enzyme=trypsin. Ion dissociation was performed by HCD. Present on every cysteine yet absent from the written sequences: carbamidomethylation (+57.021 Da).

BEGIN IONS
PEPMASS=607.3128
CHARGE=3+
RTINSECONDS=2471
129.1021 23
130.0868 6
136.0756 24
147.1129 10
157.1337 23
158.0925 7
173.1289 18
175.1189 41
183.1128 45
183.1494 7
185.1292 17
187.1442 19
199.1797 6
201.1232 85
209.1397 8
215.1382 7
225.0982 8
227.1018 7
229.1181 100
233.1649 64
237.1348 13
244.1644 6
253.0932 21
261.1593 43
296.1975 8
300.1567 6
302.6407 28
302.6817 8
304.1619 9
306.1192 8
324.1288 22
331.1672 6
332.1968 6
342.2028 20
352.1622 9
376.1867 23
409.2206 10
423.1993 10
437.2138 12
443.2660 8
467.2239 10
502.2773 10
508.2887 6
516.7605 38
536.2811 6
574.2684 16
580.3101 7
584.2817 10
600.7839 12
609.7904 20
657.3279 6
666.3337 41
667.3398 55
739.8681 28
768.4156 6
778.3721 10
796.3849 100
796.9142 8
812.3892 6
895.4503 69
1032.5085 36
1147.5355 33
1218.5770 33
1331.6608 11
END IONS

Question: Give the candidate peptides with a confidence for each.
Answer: LDLFLADHVESLYER
Match confidence: 0.99

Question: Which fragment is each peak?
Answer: [(175.1189, "y1"), (304.1619, "y2"), (467.2239, "y3"), (580.3101, "y4"), (667.3398, "y5"), (796.3849, "y6"), (895.4503, "y7"), (1032.5085, "y8"), (516.7605, "y8²⁺"), (1147.5355, "y9"), (574.2684, "y9²⁺"), (1218.5770, "y10"), (609.7904, "y10²⁺"), (1331.6608, "y11"), (666.3337, "y11²⁺"), (739.8681, "y12²⁺"), (229.1181, "b2"), (342.2028, "b3"), (158.0925, "y1-NH3"), (778.3721, "y6-H2O"), (600.7839, "y10-H2O²⁺"), (657.3279, "y11-H2O²⁺"), (201.1232, "a2"), (157.1337, "int(LA-CO)"), (185.1292, "int(LA)"), (209.1397, "int(HV-CO)"), (225.0982, "int(DH-CO)"), (233.1649, "int(LF-CO)"), (237.1348, "int(HV)"), (253.0932, "int(DH)"), (261.1593, "int(LF)"), (300.1567, "int(LAD)"), (324.1288, "int(ADH)"), (332.1968, "int(FLA)"), (352.1622, "int(DHV)"), (376.1867, "int(DLF)"), (423.1993, "int(ADHV)"), (437.2138, "int(LADH)"), (136.0756, "imm(Y)")]

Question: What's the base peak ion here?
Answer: The peak at m/z 229.1181 is the ion b2, which here means the first 2 residues (LD), charge 1+.

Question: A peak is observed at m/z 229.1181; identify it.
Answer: mz=229.1181; ion=b2; description=the first 2 residues (LD), charge 1+